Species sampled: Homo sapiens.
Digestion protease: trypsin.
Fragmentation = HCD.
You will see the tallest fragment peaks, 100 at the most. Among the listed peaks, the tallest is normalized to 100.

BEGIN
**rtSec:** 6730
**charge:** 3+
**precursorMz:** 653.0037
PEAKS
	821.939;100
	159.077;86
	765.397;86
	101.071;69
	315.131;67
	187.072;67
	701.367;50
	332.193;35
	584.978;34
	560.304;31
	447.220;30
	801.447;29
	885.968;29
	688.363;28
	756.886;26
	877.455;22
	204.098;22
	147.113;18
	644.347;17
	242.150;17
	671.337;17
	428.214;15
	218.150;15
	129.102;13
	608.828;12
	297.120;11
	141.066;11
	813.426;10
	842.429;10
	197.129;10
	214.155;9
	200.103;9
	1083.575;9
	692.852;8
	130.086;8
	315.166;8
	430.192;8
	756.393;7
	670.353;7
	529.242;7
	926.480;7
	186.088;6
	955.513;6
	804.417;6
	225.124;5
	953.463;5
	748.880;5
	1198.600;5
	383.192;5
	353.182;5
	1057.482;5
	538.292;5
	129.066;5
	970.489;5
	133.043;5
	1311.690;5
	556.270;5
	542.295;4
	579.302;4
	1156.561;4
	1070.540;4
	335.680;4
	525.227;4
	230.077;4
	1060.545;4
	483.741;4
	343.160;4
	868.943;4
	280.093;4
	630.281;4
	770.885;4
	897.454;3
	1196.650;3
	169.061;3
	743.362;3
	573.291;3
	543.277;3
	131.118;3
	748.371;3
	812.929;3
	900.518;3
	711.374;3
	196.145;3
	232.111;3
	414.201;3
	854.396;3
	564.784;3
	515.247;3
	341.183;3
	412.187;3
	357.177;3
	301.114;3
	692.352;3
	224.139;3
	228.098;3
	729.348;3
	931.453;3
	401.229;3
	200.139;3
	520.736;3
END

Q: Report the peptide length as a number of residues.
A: Number of residues: 17.

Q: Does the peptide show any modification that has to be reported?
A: Yes, it bears carbamidomethylation on C9.

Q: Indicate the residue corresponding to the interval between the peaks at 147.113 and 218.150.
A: With a residue mass of 71.037, alanine (A) matches the gap of 71.037.

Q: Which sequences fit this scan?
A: DAQLQNARC(cam)VLQIDNAK
P(correct): 0.99
Lower-ranked matches: n/a

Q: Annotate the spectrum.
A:
- 101.071: imm. Q
- 129.102: y1-H2O
- 130.086: y1-NH3
- 133.043: imm. C(cam)
- 147.113: y1
- 159.077: a2
- 169.061: b2-H2O
- 186.088: internal NA
- 187.072: b2
- 200.103: internal AQ
- 200.139: y2-H2O
- 214.155: internal QL-CO
- 218.150: y2
- 230.077: internal DN
- 242.150: internal QL
- 297.120: b3-H2O
- 301.114: internal DNA
- 315.131: b3
- 315.166: y3-NH3
- 332.193: y3
- 335.680: y6-H2O²⁺
- 343.160: internal IDN
- 357.177: internal QID
- 401.229: y7²⁺
- 414.201: internal IDNA
- 428.214: b4
- 430.192: y4-NH3
- 447.220: y4
- 520.736: b9-NH3²⁺
- 529.242: b9²⁺
- 542.295: y5-H2O
- 543.277: y5-NH3
- 556.270: b5
- 560.304: y5
- 608.828: y10²⁺
- 644.347: y11²⁺
- 670.353: y6-H2O
- 671.337: y6-NH3
- 688.363: y6
- 692.852: y12-NH3²⁺
- 701.367: y12²⁺
- 756.393: y13-H2O²⁺
- 756.886: y13-NH3²⁺
- 765.397: y13²⁺
- 801.447: y7
- 812.929: y14-H2O²⁺
- 813.426: y14-NH3²⁺
- 821.939: y14²⁺
- 877.455: y15-NH3²⁺
- 885.968: y15²⁺
- 897.454: b8
- 900.518: y8
- 1057.482: b9
- 1060.545: y9
- 1156.561: b10